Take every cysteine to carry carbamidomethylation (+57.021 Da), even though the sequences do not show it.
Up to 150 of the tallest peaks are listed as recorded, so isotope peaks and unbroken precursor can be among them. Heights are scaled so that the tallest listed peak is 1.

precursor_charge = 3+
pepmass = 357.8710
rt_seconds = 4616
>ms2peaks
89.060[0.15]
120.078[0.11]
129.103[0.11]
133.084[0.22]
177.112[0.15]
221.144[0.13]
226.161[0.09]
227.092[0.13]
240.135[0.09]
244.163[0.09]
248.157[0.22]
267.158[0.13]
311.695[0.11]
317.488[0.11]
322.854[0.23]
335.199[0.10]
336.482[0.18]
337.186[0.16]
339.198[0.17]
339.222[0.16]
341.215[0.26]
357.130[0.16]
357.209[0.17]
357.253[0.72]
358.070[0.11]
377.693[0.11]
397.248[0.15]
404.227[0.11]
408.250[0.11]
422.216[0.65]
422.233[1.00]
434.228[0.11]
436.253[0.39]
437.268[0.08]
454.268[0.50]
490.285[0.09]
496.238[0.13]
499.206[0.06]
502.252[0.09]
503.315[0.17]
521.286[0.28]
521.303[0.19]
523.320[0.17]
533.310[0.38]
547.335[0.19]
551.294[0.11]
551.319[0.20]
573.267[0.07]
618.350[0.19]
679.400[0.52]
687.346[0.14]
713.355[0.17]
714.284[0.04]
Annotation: 248.157 [y_2+ +TK]; 335.199 [y_3+ +S]; 422.233 [y_4+ +S]; 521.286 [y_5+ +V]; 618.350 [y_6+ +P]; 454.268 [b_4+]; 551.319 [b_5+ +P]; 129.103 [y_1-H2O+]; 240.135 [b_2-H2O+]; 339.198 [b_3-H2O+]; 436.253 [b_4-H2O+]; 533.310 [b_5-H2O+]; 267.158 [b_5-H2O++]
Call: EKVPPVSSTK
Probability: 95%
PTMs: none
Chemical formula: C47H82N12O16
Monoisotopic mass: 1070.5972 Da
Precursor error: -5.6 ppm
Share of listed intensity explained: 35%
Bond coverage: 5 of 9
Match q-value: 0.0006

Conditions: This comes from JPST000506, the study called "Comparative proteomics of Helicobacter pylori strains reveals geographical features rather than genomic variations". The sample: organism: Helicobacter pylori. The peptides result from digestion with trypsin.